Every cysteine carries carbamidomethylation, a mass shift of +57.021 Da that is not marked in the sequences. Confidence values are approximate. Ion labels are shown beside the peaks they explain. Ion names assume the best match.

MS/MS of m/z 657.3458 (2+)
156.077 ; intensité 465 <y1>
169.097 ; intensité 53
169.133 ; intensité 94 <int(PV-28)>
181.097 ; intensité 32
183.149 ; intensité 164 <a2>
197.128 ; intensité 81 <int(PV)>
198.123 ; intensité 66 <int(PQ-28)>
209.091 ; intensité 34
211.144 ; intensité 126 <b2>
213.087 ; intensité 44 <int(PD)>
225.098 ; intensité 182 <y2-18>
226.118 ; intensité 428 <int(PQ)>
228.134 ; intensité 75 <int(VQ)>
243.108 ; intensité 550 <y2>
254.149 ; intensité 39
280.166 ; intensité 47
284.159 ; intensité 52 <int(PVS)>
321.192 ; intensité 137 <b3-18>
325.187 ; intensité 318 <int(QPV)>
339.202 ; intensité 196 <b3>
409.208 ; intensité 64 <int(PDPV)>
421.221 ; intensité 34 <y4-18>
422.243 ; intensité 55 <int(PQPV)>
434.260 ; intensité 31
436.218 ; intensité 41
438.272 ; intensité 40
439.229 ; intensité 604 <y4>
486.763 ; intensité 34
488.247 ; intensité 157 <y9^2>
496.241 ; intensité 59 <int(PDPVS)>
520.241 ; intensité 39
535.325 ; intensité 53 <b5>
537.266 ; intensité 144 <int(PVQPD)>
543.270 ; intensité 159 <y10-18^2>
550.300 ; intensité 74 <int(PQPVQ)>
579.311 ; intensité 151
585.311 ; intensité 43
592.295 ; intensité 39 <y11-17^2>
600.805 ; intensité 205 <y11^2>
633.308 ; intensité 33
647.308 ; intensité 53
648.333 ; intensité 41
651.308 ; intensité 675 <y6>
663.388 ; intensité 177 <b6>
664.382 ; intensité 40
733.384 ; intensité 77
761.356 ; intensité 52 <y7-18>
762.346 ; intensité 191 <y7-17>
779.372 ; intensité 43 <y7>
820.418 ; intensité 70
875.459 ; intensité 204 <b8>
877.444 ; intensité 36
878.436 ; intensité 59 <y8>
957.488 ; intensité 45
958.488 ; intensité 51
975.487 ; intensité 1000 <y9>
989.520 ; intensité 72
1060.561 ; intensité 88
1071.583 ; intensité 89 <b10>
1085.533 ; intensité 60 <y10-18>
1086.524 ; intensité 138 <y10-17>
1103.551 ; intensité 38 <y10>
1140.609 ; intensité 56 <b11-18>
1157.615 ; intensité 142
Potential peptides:
  LPQPVQPDPVSH, 99%
Calculated monoisotopic mass: 1312.6776 Da; Precursor neutral mass: 1312.677 Da; Order taken from the database: P7-D8, P9-V10

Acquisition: The analysed material came from Homo sapiens. Conditions of this sample: strain: U2OS; material: whole cell lysate; method: SILAC (light vs heavy arginine), Q Exactive Top10 DDA. Peptides were fragmented with HCD.